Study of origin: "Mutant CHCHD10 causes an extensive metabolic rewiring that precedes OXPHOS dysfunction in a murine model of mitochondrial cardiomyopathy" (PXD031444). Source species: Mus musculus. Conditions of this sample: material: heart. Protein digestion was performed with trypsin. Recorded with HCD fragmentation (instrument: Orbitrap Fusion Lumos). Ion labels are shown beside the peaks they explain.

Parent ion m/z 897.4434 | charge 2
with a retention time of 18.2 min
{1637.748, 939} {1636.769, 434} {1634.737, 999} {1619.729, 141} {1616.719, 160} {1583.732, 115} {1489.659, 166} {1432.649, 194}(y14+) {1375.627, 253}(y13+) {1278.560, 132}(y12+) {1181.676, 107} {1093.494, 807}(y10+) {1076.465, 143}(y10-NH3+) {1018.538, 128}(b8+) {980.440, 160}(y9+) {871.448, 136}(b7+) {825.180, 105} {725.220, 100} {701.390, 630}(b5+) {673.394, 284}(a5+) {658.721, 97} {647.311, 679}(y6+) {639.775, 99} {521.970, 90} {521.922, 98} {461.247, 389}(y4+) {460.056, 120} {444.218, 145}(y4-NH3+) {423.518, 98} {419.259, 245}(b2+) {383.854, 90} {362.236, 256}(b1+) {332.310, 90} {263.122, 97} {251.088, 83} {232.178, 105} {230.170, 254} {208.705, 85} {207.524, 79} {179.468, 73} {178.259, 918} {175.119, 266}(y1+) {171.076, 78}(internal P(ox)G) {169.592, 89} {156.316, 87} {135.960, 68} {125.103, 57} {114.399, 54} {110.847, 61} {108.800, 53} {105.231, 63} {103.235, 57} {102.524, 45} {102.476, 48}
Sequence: (tmtpro)-GGPGQP(ox)GFEGEQGTR
ID confidence: 0.90
Modifications: a TMTpro tag on the N-terminus and oxidation on P6; Molecular formula: C69[13C]7H117N21[15N]2O27; Error: +3.2 ppm; Cleavages seen: 10 of 14; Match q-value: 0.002; Source protein: Collagen alpha-3(VI) chain (Col6a3, E9PWQ3); Position in protein: 2210-2224; Organism: Mus musculus